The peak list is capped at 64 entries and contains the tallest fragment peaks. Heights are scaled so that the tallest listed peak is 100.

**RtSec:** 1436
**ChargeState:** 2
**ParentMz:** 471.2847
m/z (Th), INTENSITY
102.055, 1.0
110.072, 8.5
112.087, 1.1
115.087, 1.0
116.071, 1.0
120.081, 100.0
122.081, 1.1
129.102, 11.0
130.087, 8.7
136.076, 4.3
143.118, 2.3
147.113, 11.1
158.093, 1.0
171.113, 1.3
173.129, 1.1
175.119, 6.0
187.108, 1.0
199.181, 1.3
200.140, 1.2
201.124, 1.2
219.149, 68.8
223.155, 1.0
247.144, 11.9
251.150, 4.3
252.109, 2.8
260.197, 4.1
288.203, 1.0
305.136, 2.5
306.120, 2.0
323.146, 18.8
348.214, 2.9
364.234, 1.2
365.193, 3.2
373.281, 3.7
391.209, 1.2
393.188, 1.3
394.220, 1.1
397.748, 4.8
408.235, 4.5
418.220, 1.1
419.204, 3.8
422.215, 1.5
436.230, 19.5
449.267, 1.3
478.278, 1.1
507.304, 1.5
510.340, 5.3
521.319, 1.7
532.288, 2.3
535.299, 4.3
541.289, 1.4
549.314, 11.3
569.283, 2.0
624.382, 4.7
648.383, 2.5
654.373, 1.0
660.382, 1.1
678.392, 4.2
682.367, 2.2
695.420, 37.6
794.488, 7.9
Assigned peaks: 147.113 y1 | 260.197 y2 | 373.281 y3 | 510.340 y4 | 624.382 y5 | 695.420 y6 | 348.214 y6++ | 794.488 y7 | 397.748 y7++ | 247.144 b2 | 569.283 b5 | 682.367 b6 | 129.102 y1-H2O | 130.087 y1-NH3 | 678.392 y6-NH3 | 219.149 a2 | 541.289 a5 | 654.373 a6 | 143.118 internal VA-CO | 171.113 internal VA | 223.155 internal HL-CO | 251.150 internal HL | 252.109 internal NH | 323.146 internal ANH | 364.234 internal HLL | 365.193 internal NHL | 422.215 internal VANH | 436.230 internal ANHL | 478.278 internal NHLL | 110.072 H immonium | 120.081 F immonium
Suggested sequence: FVANHLLK [confident]
Chemical formula: C45H72N12O10 | Calculated monoisotopic mass: 940.5494 Da | Precursor error: +5.7 ppm | Matched intensity: 84% | Bond coverage: 7 of 7 | Species: Triticum aestivum

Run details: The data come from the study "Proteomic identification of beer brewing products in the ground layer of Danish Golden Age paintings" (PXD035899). Sample details: material: painting ground layer (canvas). The digest was prepared with trypsin. Fragmentation: HCD; instrument: Q Exactive HF.